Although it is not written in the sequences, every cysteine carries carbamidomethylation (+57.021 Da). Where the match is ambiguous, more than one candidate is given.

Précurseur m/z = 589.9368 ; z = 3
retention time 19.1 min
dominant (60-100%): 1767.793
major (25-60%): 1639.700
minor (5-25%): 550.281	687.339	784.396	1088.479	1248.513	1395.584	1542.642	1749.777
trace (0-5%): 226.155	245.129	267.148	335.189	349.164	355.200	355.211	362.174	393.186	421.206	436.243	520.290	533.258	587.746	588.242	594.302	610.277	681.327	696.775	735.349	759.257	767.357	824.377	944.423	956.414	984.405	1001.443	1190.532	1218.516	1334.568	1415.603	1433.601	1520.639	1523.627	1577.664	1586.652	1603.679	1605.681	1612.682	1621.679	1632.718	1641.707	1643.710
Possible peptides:
1. KPFFCSGCPHNTSTK: 99%
Monoisotopic mass: 1766.7869 Da
Measured neutral mass: 1766.789 Da
Interpreted peaks:
| m/z | ion |
|---|---|
| 226.155 | b2 |
| 245.129 | int(PF) |
| 335.189 | y3 |
| 349.164 | int(PHN) |
| 355.211 | b3-H2O |
| 436.243 | y4 |
| 520.290 | b4 |
| 533.258 | y5-NH3 |
| 550.281 | y5 |
| 687.339 | y6 |
| 767.357 | b6 |
| 784.396 | y7 |
| 824.377 | b7 |
| 944.423 | y8 |
| 956.414 | a8 |
| 984.405 | b8 |
| 1001.443 | y9 |
| 1088.479 | y10 |
| 1218.516 | b10 |
| 1248.513 | y11 |
| 1395.584 | y12 |
| 1415.603 | b12-H2O |
| 1433.601 | b12 |
| 1520.639 | b13 |
| 1542.642 | y13 |
| 1603.679 | b14-H2O |
| 1621.679 | b14 |
| 1639.700 | y14 |
| 1767.793 | p |

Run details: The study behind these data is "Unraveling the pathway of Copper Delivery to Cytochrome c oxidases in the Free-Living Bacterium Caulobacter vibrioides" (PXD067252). Taxon: Caulobacter vibrioides NA1000. Sample details: strain: NA1000; material: whole cells. The digesting enzyme was trypsin. What were the spectra measured on? timsTOF Pro.